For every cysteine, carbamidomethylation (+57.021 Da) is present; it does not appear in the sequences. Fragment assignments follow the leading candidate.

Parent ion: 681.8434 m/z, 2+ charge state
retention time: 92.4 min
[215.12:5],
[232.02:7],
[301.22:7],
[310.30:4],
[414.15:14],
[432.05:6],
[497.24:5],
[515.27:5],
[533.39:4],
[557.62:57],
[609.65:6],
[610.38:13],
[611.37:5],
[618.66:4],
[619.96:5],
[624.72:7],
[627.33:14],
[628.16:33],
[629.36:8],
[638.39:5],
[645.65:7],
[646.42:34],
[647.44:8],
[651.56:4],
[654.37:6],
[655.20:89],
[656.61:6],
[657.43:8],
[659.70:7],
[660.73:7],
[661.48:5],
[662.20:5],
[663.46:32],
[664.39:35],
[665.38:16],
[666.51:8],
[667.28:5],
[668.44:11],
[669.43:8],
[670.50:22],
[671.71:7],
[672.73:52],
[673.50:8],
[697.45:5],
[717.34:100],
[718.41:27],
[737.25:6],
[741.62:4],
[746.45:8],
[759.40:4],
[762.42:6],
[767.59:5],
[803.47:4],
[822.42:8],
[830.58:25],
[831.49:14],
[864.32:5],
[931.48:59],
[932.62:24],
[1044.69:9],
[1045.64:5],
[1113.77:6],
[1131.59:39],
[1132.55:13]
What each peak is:
310.30  y2 +YK
717.34  y5 +PYF
830.58  y6 +I
931.48  y7 +T
1044.69  y8 +I
1131.59  y9 +S
232.02  b2 +AC
432.05  b4 +SI
533.39  b5 +T
1113.77  y9-H2O
301.22  b3-H2O
414.15  b4-H2O
515.27  b5-H2O
646.42  b6 or y10(2+)
672.73  parent-H2O(2+)
718.41  y5 13C
831.49  y6 13C
932.62  y7 13C
1045.64  y8 13C
1132.55  y9 13C
Leading candidate: ACSITIPYFYK, 0.99
PTMs: only the fixed ones
Formula: C65H95N13O17S
Theoretical neutral mass: 1361.6690 Da
Error: +2.4 ppm
Protein match: Bud site selection protein 3 (BUD3, P25558)
Species: Saccharomyces cerevisiae
Measured neutral mass: 1361.672 Da
Order not shown by the fragments: A1-C2, P7-F9, Y10-K11

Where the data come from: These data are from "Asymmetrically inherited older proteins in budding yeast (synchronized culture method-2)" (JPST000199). Sample from Saccharomyces cerevisiae. Sample details: run type: fraction series; material: mother cells; time: one synchronized cell cycle from virgin G1 cells; fraction: 22. Digested with trypsin. Mass spectrometer: LTQ Orbitrap. MS2 resolution: low (0.5 m/z tolerance).